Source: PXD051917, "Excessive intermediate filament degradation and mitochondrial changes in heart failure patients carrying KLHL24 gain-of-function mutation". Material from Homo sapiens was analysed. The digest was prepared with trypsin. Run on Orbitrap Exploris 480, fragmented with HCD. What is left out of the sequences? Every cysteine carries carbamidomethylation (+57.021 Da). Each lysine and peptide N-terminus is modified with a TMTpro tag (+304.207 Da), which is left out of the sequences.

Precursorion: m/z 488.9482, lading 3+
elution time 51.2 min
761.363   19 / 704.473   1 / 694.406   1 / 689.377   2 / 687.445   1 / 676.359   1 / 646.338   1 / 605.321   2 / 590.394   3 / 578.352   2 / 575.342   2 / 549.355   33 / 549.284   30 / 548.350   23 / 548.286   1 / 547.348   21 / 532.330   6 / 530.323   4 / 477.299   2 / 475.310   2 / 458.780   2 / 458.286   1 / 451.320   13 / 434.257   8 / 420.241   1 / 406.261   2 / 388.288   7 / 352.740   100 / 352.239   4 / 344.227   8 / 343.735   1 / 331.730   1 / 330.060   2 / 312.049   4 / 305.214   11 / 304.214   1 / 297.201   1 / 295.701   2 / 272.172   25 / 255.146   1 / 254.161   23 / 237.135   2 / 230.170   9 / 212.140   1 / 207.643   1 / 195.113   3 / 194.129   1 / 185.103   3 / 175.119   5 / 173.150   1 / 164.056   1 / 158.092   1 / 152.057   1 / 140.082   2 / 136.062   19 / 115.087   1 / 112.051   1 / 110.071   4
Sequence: EDPDPRK
Estimated confidence: 0.99
Competing matches: n/a
Modified residues: only the fixed ones; Molecular formula: C51[13C]14H107N13[15N]4O20; Precursor mass error: -0.1 ppm; Bonds covered: 6 of 6; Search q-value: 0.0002; Protein: Aspartate aminotransferase, cytoplasmic (GOT1, P17174); Protein's organism: Homo sapiens
Explained peaks: {"254.161": "PR internal", "295.701": "y2-NH3 2+", "304.214": "y2 2+", "305.214": "whole tag", "344.227": "y3-NH3 2+", "352.740": "y3 2+", "406.261": "a1", "434.257": "b1", "451.320": "y1", "458.780": "y5 2+", "549.284": "b2", "590.394": "y2-NH3", "646.338": "b3", "687.445": "y3-NH3", "704.473": "y3", "761.363": "b4"}